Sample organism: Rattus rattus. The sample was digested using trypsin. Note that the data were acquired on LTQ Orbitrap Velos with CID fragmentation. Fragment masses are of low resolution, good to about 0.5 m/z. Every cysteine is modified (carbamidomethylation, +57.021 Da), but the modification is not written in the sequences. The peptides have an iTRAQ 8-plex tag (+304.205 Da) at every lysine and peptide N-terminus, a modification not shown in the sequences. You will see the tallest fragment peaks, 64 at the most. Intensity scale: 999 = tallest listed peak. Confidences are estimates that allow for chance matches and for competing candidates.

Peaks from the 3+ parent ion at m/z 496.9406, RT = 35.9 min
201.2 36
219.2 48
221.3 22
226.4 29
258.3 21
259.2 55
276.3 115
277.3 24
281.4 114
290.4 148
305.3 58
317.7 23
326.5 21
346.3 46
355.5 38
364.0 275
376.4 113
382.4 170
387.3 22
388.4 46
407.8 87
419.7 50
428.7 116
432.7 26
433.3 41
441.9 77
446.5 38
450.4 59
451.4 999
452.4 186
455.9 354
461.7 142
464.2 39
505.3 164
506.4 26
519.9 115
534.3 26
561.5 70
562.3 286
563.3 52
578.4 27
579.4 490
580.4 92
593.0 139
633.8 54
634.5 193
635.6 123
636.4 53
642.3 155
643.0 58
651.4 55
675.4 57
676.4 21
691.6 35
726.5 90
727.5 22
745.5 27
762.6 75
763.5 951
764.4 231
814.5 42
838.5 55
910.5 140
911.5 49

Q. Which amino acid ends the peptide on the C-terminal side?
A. Lysine, symbol K.

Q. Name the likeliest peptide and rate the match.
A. AEEEFQK (0.98)

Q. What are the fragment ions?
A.
451.4 → y1
763.5 → b4
579.4 → y2
455.9 → b5 2+
562.3 → y2-NH3
364.0 → y3 2+
764.4 → b4 isotope
634.5 → b3
452.4 → y1 isotope
382.4 → b4 2+
505.3 → b2
290.4 → y2 2+
910.5 → b5
428.7 → y4 2+
519.9 → b6 2+
376.4 → b1
580.4 → y2 isotope
726.5 → y3
563.3 → y2-NH3 isotope
911.5 → b5 isotope
433.3 → y1-H2O
745.5 → b4-H2O
506.4 → b2 isotope
727.5 → y3 isotope